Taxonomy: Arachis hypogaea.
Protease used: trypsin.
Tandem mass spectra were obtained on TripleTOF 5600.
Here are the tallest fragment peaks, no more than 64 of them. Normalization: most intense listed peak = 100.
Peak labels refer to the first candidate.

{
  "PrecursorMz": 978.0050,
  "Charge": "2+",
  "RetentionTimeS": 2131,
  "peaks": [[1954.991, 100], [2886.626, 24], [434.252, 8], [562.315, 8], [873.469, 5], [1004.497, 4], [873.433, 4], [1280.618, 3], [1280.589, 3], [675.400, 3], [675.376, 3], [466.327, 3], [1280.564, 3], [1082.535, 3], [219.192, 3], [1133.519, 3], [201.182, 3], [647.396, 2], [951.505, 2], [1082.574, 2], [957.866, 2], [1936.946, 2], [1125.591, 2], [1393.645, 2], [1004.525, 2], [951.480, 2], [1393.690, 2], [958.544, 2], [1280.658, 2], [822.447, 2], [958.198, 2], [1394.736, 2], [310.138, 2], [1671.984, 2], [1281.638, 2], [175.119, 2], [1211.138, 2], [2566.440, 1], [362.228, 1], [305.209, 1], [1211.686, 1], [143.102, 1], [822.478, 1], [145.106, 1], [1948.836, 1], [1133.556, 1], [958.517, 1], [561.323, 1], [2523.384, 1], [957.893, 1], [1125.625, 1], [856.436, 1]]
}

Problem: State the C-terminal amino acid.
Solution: Arginine (R).

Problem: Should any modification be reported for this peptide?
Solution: Yes, as follows: an iTRAQ 8-plex tag on the N-terminus.

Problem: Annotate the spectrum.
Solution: y1 at 175.119; y5 at 561.323; y9 at 873.469; y10 at 1004.497; y11 at 1133.556; y12 at 1280.618; y13 at 1393.690; b1 at 434.252; b2 at 562.315; b3 at 675.400; b4 at 822.478; b5 at 951.505; b6 at 1082.535; b8 at 1280.658; y9-17 at 856.436; a3 at 647.396

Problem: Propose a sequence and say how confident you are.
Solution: (+304.21)-EQIFEMPTGGAAIMR
Reliability: 99%

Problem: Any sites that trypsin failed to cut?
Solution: None.

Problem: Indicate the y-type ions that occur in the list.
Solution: y1, y5, y9, y10, y11, y12 and y13.

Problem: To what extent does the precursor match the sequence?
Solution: By calculation the m/z is 978.0052, which means an error of -0.2 ppm.

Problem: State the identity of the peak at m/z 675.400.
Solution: Identity of m/z 675.400: b3 - the first 3 residues (EQI), charge 1+.